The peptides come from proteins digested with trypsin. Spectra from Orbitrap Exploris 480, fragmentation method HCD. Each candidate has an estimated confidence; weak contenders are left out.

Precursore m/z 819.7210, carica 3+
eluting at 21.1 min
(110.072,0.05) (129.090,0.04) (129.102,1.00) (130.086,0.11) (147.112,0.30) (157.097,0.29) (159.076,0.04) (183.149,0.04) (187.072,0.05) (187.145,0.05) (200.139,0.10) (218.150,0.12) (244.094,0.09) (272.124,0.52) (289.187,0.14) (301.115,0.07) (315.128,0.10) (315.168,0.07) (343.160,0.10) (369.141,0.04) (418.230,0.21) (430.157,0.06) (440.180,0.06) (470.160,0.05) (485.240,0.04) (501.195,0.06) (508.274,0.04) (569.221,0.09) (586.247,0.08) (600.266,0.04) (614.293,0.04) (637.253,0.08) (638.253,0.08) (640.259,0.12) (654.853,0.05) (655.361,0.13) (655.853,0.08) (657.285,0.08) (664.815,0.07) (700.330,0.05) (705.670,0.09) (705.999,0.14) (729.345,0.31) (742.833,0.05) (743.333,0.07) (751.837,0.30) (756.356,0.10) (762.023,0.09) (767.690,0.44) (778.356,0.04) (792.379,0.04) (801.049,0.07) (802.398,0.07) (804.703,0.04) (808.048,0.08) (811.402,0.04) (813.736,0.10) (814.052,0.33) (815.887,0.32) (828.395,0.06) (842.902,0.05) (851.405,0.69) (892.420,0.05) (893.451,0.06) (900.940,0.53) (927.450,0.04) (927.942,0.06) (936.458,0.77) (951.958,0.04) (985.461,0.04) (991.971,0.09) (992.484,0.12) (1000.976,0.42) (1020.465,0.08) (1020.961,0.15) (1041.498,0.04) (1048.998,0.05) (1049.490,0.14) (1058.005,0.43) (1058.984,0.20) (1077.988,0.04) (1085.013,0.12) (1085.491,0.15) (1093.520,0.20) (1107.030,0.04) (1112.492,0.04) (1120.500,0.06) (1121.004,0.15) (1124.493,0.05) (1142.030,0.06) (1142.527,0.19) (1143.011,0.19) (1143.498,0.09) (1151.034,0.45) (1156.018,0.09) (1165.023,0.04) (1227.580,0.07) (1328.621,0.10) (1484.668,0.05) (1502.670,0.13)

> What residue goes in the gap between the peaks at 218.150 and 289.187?
For a gap of 71.037, the match is alanine (A), with residue mass 71.037.

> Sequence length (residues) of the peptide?
The peptide has 23 residues.

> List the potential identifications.
GVDANEAVAKC[Propionamide]TGNYGRFDEAAK
Posterior probability: 0.90
Next best: nothing close

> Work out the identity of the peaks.
129.10 a2
936.46 y17²⁺
851.41 y15²⁺
900.94 y16²⁺
272.12 b3
1151.03 y21²⁺
767.69 y21³⁺
1058.01 y19²⁺
1000.98 y18²⁺
814.05 p-NH3³⁺
815.89 y14²⁺
729.35 y20³⁺
751.84 y13²⁺
147.11 y1
157.10 b2
418.23 y4
1093.52 y20²⁺
1142.53 y21-NH3²⁺
1020.96 b19²⁺ iso1
1121.00 b21²⁺ iso1
289.19 y3
1049.49 y19-NH3²⁺
1502.67 y13
640.26 b7-NH3
218.15 y2
1085.01 y20-NH3²⁺
130.09 y1-NH3
315.13 ANE internal
756.36 b8
1328.62 y12
200.14 y2-H2O
343.16 b4
1156.02 b22²⁺
569.22 b6-NH3
991.97 y18-H2O²⁺
244.09 NE internal
1020.47 b19²⁺
586.25 b6
657.29 b7
1227.58 y11
664.82 y12²⁺
301.12 DAN internal
743.33 y13-NH3²⁺
315.17 a4
893.45 y8
1120.50 b21²⁺
440.18 b5-NH3
1142.03 y21-H2O²⁺
927.94 y17-NH3²⁺
430.16 DANE internal
1049.00 y19-H2O²⁺
892.42 y16-NH3²⁺
1484.67 y13-H2O
742.83 y13-H2O²⁺
187.07 DA internal
927.45 y17-H2O²⁺
614.29 y11²⁺
159.08 TG internal
1112.49 b11-NH3